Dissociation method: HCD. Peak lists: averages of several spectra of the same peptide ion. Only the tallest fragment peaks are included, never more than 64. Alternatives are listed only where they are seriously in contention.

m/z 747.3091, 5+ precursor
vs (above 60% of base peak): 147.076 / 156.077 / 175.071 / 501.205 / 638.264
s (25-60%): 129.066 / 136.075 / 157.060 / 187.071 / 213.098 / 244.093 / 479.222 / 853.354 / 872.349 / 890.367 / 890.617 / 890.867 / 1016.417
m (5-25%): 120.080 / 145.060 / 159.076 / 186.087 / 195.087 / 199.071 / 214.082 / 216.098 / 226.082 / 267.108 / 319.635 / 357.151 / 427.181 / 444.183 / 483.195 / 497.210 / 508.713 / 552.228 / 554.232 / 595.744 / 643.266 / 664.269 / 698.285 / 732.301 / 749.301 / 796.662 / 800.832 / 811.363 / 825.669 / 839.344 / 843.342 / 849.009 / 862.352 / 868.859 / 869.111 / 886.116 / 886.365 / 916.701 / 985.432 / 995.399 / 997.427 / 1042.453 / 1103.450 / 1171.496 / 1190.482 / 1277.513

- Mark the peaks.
  156.077 = y1 +H | 213.098 = y2 +G | 357.151 = y4 +GS | 444.183 = y5 +S | 501.205 = y6 +G | 638.264 = y7 +H | 319.635 = y7++ | 853.354 = y9 +SQ | 427.181 = y9++ | 1016.417 = y10 +Y | 508.713 = y10++ | 1103.450 = y11 +S | 552.228 = y11++ | 1190.482 = y12 +S | 595.744 = y12++ | 1277.513 = y13 +S | 862.352 = y18++ | 995.399 = y20++ +HE | 796.662 = y24+++ | 825.669 = y25+++ +S | 916.701 = y28+++ +GES | 175.071 = b2 +SS | 872.349 = b10 | 985.432 = b11 +L | 1042.453 = b12 +G | 1171.496 = b13 +E | 195.087 = y2-H2O | 483.195 = y6-H2O | 749.301 = y8-NH3 | 157.060 = b2-H2O | 244.093 = b3-H2O | 147.076 = a2 | 145.060 = int. SG | 159.076 = int. GE-CO | 186.087 = int. GQ | 187.071 = int. GE | 216.098 = int. QS | 267.108 = int. HE | 479.222 = int. FGHH | 120.080 = F immonium | 136.075 = Y immonium

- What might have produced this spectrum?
  SSSSGQHGSGLGESSGFGHHESSSGQSSSYSQHGSGSGH
Reliability: 99%

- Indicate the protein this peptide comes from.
  Hornerin (HRNR, Q86YZ3), residues 1151 to 1189.

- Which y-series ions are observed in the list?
  y1, y2, y4, y5, y6, y7, y9, y10, y11, y12, y13, y18, y20, y24, y25 and y28.

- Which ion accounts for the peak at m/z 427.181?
  Ion y9++ is the peak at m/z 427.181: the last 9 residues (SQHGSGSGH), charge 2+.